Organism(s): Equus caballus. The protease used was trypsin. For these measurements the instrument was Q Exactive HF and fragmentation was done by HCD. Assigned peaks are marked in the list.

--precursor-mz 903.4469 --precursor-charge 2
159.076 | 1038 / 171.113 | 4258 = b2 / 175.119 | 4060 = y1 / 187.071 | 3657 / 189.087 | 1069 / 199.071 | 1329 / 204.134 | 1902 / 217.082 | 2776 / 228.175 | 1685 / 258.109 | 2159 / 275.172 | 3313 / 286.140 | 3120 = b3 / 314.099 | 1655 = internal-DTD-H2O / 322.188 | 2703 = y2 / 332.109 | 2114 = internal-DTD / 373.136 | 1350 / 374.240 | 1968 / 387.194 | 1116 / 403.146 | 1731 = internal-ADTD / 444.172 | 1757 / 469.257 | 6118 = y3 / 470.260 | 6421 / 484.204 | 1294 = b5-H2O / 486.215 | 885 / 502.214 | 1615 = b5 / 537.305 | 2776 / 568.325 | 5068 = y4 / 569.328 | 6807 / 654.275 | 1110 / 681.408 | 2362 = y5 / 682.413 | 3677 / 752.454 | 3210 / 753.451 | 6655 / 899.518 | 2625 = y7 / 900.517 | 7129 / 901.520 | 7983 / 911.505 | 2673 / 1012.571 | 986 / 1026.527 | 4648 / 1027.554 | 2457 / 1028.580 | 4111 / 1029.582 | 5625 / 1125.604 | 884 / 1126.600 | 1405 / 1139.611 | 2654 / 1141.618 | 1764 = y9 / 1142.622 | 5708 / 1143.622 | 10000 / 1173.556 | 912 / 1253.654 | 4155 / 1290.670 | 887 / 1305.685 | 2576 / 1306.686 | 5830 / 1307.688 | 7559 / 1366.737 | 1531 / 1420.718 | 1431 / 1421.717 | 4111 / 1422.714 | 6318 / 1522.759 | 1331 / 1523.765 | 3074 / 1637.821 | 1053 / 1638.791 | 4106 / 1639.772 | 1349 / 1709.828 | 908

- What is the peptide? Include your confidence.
  1) VADTDYNQFAIVFFR (99%)

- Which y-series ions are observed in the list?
  y1, y2, y3, y4, y5, y7 and y9.

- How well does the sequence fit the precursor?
  Error +0.4 ppm vs. calculated m/z 903.4465.